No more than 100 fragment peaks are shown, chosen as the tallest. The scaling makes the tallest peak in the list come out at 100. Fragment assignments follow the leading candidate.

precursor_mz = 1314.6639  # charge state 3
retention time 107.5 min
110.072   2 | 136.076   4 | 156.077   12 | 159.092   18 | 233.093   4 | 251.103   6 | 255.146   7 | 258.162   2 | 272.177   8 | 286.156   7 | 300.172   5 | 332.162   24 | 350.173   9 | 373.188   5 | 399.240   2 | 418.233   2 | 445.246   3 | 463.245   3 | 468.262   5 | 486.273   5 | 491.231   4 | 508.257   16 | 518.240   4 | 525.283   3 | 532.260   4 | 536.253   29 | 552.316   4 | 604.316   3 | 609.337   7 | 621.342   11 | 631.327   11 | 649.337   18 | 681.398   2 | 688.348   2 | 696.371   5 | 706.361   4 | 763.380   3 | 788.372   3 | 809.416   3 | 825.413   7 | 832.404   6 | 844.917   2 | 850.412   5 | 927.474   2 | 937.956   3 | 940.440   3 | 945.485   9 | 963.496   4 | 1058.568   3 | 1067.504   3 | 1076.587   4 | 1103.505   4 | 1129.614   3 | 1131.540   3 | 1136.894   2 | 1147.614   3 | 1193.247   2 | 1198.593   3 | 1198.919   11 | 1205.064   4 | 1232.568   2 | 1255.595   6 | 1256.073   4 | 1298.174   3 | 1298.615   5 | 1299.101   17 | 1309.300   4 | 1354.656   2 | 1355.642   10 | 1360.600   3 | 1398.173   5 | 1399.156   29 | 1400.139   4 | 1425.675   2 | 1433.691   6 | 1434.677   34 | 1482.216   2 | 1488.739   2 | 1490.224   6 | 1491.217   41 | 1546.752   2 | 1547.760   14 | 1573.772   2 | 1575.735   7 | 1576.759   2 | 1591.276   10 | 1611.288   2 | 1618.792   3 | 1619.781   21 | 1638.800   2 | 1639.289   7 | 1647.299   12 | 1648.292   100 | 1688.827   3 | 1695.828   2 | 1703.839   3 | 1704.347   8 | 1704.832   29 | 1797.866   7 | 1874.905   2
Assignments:
- y1 +H, 156.077
- y2 +V, 255.146
- y5 +PSI, 552.316
- y6 +G, 609.337
- y8 +EA, 809.416
- y14, 1573.772
- y23^2+, 1354.656
- y24^2+ +S, 1398.173
- y25^2+ +A, 1433.691
- y26^2+ +L, 1490.224
- y29^2+ +GSI, 1618.792
- y30^2+ +G, 1647.299
- y31^2+ +I, 1703.839
- b2 +YS, 251.103
- b3 +V, 350.173
- b4 +W, 536.253
- b5 +I, 649.337
- b6 +G, 706.361
- b7 +G, 763.380
- b8 +S, 850.412
- b9 +I, 963.496
- b10 +L, 1076.587
- b11 +A, 1147.614
- b30^2+, 1695.828
- y30-17^2+, 1638.800
- b2-18, 233.093
- b3-18, 332.162
- b4-18, 518.240
- b5-18, 631.327
- b6-18, 688.348
- b8-18, 832.404
- b9-18, 945.485
- b10-18, 1058.568
- b11-18, 1129.614
- a4, 508.257
- a5, 621.342
- int(SVW), 373.188
- int(VWI), 399.240
- int(SVWI), 486.273
- int(MWIT), 532.260
- imm H, 110.072
- imm Y, 136.076
- imm W, 159.092
- y30-17^2+ isotope, 1639.289
- y31^2+ isotope, 1704.347
Best match: YSVWIGGSILASLSTFQQMWITKQEYDEAGPSIVH
Reliability: 0.99
Modified residues: none
Molecular formula: C181H269N43O54S
Mass error: +8.9 ppm
Explained intensity: 40%
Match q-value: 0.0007
Source protein: Actin, alpha skeletal muscle (ACTA1, P68133)
Taxon: Homo sapiens
Cleavage: one end was not made by the enzyme
Order taken from the database: Y1-S2, L13-I21, T22-D27, E28-A29, P31-I33

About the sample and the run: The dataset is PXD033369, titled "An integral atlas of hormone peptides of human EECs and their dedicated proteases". Species of origin: Homo sapiens. Recorded for this sample: genotype: PCSK1 knockout. Peptides were produced with trypsin as the protease. The peptides were measured on Orbitrap Exploris 480.